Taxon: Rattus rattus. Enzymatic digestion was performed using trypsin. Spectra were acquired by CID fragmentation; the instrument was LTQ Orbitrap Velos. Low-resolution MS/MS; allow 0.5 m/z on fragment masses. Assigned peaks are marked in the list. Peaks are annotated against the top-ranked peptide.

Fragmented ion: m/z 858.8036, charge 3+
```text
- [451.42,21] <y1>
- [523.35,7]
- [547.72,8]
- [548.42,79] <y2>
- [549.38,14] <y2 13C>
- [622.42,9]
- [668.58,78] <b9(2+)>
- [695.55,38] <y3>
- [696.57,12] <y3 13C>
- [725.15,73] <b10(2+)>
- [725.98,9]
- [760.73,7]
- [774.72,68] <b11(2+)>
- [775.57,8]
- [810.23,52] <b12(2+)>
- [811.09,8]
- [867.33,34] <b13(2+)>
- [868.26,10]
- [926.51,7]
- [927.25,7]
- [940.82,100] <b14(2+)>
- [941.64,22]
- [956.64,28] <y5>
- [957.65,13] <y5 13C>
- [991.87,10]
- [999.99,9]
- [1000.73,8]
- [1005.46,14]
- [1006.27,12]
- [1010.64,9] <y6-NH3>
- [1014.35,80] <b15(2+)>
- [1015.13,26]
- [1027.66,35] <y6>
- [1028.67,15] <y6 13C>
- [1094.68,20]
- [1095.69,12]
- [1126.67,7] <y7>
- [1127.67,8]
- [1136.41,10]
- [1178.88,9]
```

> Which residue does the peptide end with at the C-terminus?
Lysine (K).

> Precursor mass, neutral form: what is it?
By the relation M = (m/z − 1.00728) × 3, M is 2573.389 Da.

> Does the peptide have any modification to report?
Yes, it is modified: an iTRAQ 8-plex tag on the N-terminus and an iTRAQ 8-plex tag on K17.

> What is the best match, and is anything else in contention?
  (itraq8)-ERITSEAEDLVANFFPK(itraq8) | firm